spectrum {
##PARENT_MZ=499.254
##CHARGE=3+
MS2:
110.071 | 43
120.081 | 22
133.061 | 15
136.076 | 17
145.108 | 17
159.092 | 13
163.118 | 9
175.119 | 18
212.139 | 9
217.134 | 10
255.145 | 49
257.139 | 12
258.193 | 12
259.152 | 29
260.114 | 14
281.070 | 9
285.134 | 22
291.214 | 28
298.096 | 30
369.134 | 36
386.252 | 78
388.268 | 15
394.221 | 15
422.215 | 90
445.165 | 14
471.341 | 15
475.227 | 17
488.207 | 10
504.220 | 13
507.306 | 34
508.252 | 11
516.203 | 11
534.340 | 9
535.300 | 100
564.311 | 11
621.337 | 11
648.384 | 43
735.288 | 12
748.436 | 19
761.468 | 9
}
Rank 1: [+144.1021]-NYLLLAC[+57.0215]HFSN
Certainty: confident, 99%
Formula: C65[13C]3H102N17[15N]O18S
Explained intensity: 61%
Bond coverage: 7 of 10
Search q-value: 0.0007
From protein: Mitochondrial pyruvate carrier (Gm4984, A0ABJ3HKL2)
Protein's organism: Mus musculus
Cleavage: one end was not made by the enzyme
Annotated peaks: 133.06: y1, 504.22: y4, 735.29: y6, 259.15: b1, 422.22: b2, 535.30: b3, 648.38: b4, 761.47: b5, 394.22: a2, 507.31: a3, 257.14: internal HF-CO, 285.13: internal HF, 298.10: internal C[+57.0215]H, 369.13: internal AC[+57.0215]H, 445.17: internal C[+57.0215]HF, 516.20: internal AC[+57.0215]HF, 110.07: immonium H, 120.08: immonium F, 136.08: immonium Y, 145.11: cleaved tag

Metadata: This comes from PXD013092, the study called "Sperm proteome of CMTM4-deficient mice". This one is from Mus musculus. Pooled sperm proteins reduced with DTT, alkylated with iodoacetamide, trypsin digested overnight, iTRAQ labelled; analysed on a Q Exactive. The sample: material: sperm; itraq mix: Cmtm4 knockout and wild type. Digestion protease: trypsin. MS/MS acquired on Q Exactive.